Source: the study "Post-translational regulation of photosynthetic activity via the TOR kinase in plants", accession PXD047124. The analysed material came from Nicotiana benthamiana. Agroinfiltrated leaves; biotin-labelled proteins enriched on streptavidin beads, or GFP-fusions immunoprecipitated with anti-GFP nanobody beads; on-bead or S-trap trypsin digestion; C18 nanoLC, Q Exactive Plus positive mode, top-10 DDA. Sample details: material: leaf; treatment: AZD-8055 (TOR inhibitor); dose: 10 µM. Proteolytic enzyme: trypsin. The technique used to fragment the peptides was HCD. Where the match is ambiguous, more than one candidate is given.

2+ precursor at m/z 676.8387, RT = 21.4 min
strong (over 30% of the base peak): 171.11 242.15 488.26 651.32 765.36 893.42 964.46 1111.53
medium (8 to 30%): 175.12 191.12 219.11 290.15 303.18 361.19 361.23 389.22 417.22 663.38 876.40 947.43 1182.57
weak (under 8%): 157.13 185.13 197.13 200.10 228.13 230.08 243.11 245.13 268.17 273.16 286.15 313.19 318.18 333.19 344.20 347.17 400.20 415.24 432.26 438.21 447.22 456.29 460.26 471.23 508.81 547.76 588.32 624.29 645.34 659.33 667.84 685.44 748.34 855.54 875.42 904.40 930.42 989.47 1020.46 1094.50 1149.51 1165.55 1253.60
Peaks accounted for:
y1 +R 175.12
y2 +Q 303.18
y3 +N 417.22
y4 +A 488.26
y5 +Y 651.32
y6 +N 765.36
y7 +Q 893.42
y7^2+ 447.22
y8 +A 964.46
y9 +F 1111.53
y10 +A 1182.57
y11 +A 1253.60
b2 +VA 171.11
b3 +A 242.15
b4 +F 389.22
b5 +A 460.26
b6 +Q 588.32
y2-17 286.15
y3-17 400.20
y4-17 471.23
y6-17 748.34
y7-17 876.40
y8-17 947.43
y9-17 1094.50
y9-17^2+ 547.76
y10-17 1165.55
a4 361.23
a5 432.26
parent-18^2+ 667.84
internal AF-28 191.12
internal AQ 200.10
internal AF 219.11
internal QN 243.11
internal AAF 290.15
internal FAQ 347.17
internal AAFA 361.19
Candidates, best first:
#1 VAAFAQNYANQR, 0.99
Mods: none
Chemical formula: C59H89N19O18
Theoretical neutral mass: 1351.6633 Da
Precursor mass error: -0.3 ppm
Share of listed intensity explained: 86%
Bond coverage: 11 of 11
Order not shown by the fragments: none